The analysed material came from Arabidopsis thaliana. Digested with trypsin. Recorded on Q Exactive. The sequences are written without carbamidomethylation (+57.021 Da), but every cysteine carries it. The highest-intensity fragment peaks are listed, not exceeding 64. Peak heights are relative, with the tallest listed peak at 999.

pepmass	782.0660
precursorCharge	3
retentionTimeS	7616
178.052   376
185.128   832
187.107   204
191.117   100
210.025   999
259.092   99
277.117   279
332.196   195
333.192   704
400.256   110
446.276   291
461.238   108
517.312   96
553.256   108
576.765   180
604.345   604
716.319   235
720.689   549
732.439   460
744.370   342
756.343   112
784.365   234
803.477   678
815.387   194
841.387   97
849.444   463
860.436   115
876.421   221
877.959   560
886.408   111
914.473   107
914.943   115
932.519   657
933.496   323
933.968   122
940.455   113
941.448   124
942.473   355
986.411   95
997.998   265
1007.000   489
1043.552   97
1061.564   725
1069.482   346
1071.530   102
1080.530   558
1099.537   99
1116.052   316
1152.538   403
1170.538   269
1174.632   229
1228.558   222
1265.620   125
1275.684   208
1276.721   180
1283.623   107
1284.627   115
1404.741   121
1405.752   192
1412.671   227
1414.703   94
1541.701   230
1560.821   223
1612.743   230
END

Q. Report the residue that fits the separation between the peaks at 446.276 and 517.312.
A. They sit 71.036 apart, and that matches alanine (A) (residue mass 71.037).

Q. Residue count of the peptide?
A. 21 residues long.

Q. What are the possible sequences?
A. LAFEEGHGVETLEEAKSALWK, almost certain

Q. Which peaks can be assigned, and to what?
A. 333.192 y2, 446.276 y3, 517.312 y4, 604.345 y5, 732.439 y6, 803.477 y7, 932.519 y8, 1061.564 y9, 1174.632 y10, 1275.684 y11, 1404.741 y12, 1560.821 y14, 849.444 y15^2+, 877.959 y16^2+, 942.473 y17^2+, 1007.000 y18^2+, 1080.530 y19^2+, 720.689 y19^3+, 1116.052 y20^2+, 744.370 y20^3+, 185.128 b2, 332.196 b3, 461.238 b4, 784.365 b7, 841.387 b8, 940.455 b9, 1069.482 b10, 1170.538 b11, 1283.623 b12, 1412.671 b13, 1541.701 b14, 1612.743 b15, 1099.537 b20^2+, 1043.552 y9-H2O, 933.968 y17-NH3^2+, 1071.530 y19-H2O^2+, 1152.538 b11-H2O, 576.765 b11-H2O^2+, 1265.620 b12-H2O, 941.448 b18-NH3^2+, 997.998 b19-NH3^2+, 259.092 int. EE, 277.117 int. FE, 400.256 int. KSAL, 1284.627 b12 isotope, 1405.752 y12 isotope